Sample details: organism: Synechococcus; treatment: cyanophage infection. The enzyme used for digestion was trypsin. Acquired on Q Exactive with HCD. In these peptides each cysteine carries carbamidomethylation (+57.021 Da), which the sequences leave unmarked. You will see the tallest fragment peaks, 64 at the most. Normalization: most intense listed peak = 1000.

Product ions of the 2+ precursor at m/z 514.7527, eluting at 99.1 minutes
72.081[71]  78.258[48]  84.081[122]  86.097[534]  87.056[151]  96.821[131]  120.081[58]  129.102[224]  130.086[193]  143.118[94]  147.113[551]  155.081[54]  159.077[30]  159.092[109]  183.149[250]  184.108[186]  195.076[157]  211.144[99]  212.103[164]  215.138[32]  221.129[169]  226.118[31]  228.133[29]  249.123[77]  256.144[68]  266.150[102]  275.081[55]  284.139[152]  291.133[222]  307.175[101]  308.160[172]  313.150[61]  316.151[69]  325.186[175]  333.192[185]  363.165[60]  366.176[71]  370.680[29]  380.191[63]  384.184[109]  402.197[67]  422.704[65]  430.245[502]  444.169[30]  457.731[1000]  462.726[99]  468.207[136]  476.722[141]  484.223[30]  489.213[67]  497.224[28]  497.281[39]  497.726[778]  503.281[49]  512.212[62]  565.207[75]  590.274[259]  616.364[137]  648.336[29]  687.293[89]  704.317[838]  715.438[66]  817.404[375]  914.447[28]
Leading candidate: NPLNCPWK (high)
Precursor error: -0.1 ppm; Cleavages seen: 7 of 7; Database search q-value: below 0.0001; Order not fixed by the main ion series: none
Peak annotations: 84.081 [imm(K-17)]; 86.097 [imm(L/I)]; 87.056 [a1]; 129.102 [y1-18]; 130.086 [y1-17]; 147.113 [y1]; 159.092 [imm(W)]; 183.149 [internal-PL-28]; 184.108 [a2]; 195.076 [b2-17]; 211.144 [internal-PL]; 212.103 [b2]; 228.133 [internal-LN]; 256.144 [internal-PW-28]; 275.081 [internal-NC]; 284.139 [internal-PW]; 307.175 [b3-18]; 308.160 [b3-17]; 325.186 [b3]; 333.192 [y2]; 430.245 [y3]; 444.169 [internal-CPW]; 457.731 [y7^2]; 590.274 [y4]; 687.293 [y5-17]; 704.317 [y5]; 817.404 [y6]; 914.447 [y7]